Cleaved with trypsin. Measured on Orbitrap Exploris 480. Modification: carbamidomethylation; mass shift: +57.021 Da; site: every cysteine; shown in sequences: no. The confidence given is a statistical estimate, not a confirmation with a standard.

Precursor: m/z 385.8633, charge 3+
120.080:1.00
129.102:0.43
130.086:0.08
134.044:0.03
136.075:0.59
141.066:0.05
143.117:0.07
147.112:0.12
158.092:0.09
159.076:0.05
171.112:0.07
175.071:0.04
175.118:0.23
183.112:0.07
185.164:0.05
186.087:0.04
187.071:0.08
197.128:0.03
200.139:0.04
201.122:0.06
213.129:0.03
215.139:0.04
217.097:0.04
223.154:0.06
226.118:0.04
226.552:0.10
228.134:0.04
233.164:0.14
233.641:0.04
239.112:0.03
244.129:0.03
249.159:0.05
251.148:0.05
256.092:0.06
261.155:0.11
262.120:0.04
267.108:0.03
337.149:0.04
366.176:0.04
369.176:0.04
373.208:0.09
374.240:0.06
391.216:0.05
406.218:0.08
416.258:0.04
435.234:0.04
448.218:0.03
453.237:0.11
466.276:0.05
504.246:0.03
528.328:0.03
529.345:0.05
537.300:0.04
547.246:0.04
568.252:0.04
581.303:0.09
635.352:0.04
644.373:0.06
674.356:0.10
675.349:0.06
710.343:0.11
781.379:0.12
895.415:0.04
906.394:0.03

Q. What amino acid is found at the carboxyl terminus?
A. Arginine, symbol R.

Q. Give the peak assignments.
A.
m/z 120.080: immonium F
m/z 136.075: immonium Y
m/z 158.092: y1-NH3
m/z 175.118: y1
m/z 186.087: int(NA)
m/z 233.164: a2
m/z 233.641: y3++
m/z 261.155: b2
m/z 262.120: int(FN)
m/z 448.218: y7++
m/z 466.276: y3
m/z 581.303: y4
m/z 710.343: y5
m/z 781.379: y6
m/z 895.415: y7

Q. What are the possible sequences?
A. LFNAEDYKR
Confidence: 99%

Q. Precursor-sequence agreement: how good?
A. Referenced to the computed m/z of 385.8646, the error is -3.4 ppm.